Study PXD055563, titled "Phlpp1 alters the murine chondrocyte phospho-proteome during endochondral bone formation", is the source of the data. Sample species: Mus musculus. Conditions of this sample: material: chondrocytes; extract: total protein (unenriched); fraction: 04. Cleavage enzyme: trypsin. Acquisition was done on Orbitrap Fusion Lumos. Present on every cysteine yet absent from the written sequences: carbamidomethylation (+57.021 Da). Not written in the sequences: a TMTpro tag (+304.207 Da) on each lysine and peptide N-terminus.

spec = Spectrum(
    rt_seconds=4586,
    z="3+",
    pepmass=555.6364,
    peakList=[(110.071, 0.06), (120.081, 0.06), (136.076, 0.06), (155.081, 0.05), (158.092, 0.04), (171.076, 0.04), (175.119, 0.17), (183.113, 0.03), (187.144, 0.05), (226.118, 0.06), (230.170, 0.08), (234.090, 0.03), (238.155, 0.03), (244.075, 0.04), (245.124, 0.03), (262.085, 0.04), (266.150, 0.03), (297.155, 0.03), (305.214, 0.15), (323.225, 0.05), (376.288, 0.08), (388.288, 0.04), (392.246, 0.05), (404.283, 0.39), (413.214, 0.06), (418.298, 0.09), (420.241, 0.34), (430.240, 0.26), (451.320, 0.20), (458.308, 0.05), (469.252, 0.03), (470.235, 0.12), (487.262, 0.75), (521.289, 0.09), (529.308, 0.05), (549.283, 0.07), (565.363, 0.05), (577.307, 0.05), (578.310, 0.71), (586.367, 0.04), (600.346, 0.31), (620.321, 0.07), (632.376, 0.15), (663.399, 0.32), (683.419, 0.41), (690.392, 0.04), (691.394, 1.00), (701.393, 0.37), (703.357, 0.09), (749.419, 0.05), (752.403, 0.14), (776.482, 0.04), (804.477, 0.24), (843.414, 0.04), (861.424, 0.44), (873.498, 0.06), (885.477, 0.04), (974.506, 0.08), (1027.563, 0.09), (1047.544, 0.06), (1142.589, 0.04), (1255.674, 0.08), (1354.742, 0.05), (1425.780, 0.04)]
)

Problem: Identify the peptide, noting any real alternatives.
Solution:
- N[+0.9840]TGIICTIGPASR - 99%

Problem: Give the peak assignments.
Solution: [(155.081, "internal GP"), (158.092, "y1-NH3"), (175.119, "y1"), (226.118, "internal GPA"), (234.090, "internal CT-CO"), (244.075, "internal CT-H2O"), (245.124, "y2-NH3"), (262.085, "internal CT"), (305.214, "whole tag"), (392.246, "a1"), (413.214, "y4-NH3"), (420.241, "b1"), (430.240, "y4"), (469.252, "y5-H2O"), (470.235, "y5-NH3"), (487.262, "y5"), (521.289, "b2"), (578.310, "b3"), (600.346, "y6"), (663.399, "a4"), (691.394, "b4"), (701.393, "y7"), (776.482, "a5"), (804.477, "b5"), (843.414, "y8-H2O"), (861.424, "y8"), (974.506, "y9"), (1047.544, "b7-H2O")]

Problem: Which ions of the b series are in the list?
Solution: b1, b2, b3, b4 and b5.

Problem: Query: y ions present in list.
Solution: y1, y4, y5, y6, y7, y8 and y9.

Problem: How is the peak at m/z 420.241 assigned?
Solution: m/z 420.241 is identified as b1, representing the first residue (N), charge 1+.